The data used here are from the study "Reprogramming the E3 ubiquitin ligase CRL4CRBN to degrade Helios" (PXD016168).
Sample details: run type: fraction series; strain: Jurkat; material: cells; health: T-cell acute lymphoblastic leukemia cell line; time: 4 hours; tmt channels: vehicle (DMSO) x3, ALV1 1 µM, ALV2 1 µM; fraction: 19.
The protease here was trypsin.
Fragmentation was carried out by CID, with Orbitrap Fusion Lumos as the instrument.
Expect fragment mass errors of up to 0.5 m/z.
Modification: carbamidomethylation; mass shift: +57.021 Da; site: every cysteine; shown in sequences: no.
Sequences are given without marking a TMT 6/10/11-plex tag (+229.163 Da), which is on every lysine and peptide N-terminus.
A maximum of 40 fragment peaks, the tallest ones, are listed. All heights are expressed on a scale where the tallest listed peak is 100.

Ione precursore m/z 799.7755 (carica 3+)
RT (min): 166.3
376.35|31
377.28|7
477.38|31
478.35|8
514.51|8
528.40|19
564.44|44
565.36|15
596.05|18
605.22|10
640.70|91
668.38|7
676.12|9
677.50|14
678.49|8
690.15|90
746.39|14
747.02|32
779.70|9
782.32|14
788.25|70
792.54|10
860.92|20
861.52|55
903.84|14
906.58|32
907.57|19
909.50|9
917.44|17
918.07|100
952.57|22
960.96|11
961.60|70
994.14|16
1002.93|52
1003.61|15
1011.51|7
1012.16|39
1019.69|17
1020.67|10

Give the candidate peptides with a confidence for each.
HTVYLDSYAVINDLSTK
Est. probability: 99%

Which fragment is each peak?
376.35 [y1], 377.28 [y1+i], 477.38 [y2], 478.35 [y2+i], 514.51 [b7-H2O^2], 564.44 [y3], 565.36 [y3+i], 605.22 [b8^2], 640.70 [b9^2], 677.50 [y4], 690.15 [b10^2], 746.39 [b11^2], 792.54 [y5], 860.92 [b13^2], 906.58 [y6], 907.57 [y6+i], 917.44 [b14^2], 960.96 [b15^2], 1011.51 [b16^2], 1019.69 [y7], 1020.67 [y7+i]

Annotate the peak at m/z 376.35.
It is y1 at m/z 376.35: the last residue (K), charge 1+.

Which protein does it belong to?
DNA ligase 4 (LIG4, P49917), residues 816 to 832.